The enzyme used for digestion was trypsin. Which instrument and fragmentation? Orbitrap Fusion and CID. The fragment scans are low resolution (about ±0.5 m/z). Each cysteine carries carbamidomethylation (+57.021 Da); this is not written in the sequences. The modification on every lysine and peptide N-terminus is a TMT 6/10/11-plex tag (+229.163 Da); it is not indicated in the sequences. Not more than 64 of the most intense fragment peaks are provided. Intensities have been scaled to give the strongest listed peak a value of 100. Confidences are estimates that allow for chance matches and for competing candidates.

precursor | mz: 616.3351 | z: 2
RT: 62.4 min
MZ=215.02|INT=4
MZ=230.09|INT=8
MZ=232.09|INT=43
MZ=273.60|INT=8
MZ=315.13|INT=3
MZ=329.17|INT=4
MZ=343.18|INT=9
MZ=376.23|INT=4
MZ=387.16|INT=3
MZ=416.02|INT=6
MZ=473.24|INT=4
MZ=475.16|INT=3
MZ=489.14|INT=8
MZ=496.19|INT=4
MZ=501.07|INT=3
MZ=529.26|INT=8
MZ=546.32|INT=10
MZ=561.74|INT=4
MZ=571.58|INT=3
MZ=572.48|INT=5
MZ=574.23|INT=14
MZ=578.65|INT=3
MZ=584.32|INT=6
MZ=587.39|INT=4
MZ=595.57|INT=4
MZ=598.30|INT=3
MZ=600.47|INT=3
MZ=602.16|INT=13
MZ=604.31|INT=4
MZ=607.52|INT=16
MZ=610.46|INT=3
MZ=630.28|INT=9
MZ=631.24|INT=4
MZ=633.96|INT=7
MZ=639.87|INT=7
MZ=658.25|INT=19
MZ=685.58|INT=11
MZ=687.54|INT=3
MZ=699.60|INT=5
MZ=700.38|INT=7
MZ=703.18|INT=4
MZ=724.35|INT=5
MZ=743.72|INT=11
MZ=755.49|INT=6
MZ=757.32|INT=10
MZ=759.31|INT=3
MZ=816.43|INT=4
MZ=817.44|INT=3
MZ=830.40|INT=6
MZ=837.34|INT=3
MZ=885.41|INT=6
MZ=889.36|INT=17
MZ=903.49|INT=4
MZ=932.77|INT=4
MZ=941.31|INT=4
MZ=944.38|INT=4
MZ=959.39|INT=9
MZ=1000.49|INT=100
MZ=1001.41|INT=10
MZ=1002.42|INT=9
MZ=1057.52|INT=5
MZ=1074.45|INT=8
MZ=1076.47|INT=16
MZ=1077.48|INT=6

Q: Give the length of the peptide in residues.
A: A total of 8 residues.

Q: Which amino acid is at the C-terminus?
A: Arginine (R).

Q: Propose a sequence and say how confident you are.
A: LWEVQDGR [99%]

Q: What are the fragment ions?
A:
ion	m/z
y2-NH3	215.02
y2	232.09
a1	315.13
y3-H2O	329.17
b1	343.18
y4	475.16
b2	529.26
y5	574.23
p-H2O++	607.52
a3	630.28
b3	658.25
y6	703.18
b4	757.32
b5	885.41
y7	889.36
b6	1000.49
b6 iso1	1001.41
b7	1057.52

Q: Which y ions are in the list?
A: y2, y4, y5, y6 and y7.

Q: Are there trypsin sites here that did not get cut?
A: There are none.

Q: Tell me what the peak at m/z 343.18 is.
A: That peak, m/z 343.18, is b1: the first residue (L), charge 1+.

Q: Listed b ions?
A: b1, b2, b3, b4, b5, b6 and b7.